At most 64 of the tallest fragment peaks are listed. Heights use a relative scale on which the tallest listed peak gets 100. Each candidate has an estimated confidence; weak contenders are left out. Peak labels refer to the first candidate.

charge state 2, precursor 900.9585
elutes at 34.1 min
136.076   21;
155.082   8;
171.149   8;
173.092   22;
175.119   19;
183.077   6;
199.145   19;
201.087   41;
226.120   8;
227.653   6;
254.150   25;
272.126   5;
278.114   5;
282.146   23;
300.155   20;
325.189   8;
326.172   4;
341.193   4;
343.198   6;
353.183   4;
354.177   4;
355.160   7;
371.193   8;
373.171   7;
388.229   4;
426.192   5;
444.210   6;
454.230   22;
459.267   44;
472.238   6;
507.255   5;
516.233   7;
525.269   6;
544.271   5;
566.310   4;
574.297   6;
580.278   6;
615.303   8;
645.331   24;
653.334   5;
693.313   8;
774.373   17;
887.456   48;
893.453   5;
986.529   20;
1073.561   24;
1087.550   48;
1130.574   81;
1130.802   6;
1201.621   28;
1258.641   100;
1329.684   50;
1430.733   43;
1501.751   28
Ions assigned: {"y1 +R": 175.119, "y4 +GGV": 388.229, "y5 +A": 459.267, "y6 +D": 574.297, "y7 +A": 645.331, "y8 +E": 774.373, "y9 +L": 887.456, "y10 +V": 986.529, "y11 +S": 1073.561, "y12 +G": 1130.574, "y13 +A": 1201.621, "y14 +G": 1258.641, "y15 +A": 1329.684, "y16 +T": 1430.733, "y17 +A": 1501.751, "b2 +EA": 201.087, "b3 +V": 300.155, "b4 +A": 371.193, "b5 +T": 472.238, "b2-H2O": 183.077, "b3-H2O": 282.146, "b4-H2O": 353.183, "b5-H2O": 454.230, "b6-H2O": 525.269, "b8-H2O": 653.334, "a2": 173.092, "a4": 343.198}
Leading candidate: EAVATAGAGSVLEADAGGVR (very strong)
Calculated mass: 1799.9014 Da; Bond coverage: 16 of 19; Organism: Myxococcus xanthus

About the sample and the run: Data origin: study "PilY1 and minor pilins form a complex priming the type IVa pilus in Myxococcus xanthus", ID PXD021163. Species of origin: Myxococcus xanthus DK 1622. Recorded for this sample: strain: DK1622 derivative. For digestion, trypsin was used. MS instrument: Q Exactive.